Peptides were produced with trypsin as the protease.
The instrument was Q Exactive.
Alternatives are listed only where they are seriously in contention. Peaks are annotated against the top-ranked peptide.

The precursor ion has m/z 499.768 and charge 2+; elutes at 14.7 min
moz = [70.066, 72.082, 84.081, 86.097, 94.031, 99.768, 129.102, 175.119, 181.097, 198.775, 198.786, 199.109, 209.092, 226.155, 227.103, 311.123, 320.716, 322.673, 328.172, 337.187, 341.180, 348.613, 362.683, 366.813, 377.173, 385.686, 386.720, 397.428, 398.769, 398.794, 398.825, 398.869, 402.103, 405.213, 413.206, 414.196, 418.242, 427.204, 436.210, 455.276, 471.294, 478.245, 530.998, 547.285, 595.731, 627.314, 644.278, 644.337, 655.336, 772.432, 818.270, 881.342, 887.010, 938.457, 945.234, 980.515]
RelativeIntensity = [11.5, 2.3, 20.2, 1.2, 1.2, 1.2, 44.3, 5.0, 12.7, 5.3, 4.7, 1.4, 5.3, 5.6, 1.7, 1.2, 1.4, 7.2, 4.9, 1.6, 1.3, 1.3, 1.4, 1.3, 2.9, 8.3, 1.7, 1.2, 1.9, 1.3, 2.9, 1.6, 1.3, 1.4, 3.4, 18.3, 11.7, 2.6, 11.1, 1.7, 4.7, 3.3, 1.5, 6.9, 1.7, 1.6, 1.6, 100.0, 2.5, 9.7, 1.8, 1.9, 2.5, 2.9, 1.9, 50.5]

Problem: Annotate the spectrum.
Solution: 175.119 -> y1+, 418.242 -> y4+, 547.285 -> y5+, 644.337 -> y6+, 322.673 -> y6++, 772.432 -> y7+, 386.720 -> y7++, 227.103 -> b2+, 627.314 -> y6-NH3+, 209.092 -> b2-H2O+, 337.187 -> b3-H2O+, 199.109 -> a2+, 226.155 -> internal-PK, 70.066 -> imm P, 72.082 -> imm V, 84.081 -> imm K-NH3

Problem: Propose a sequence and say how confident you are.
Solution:
- EPKPESGVR, 99%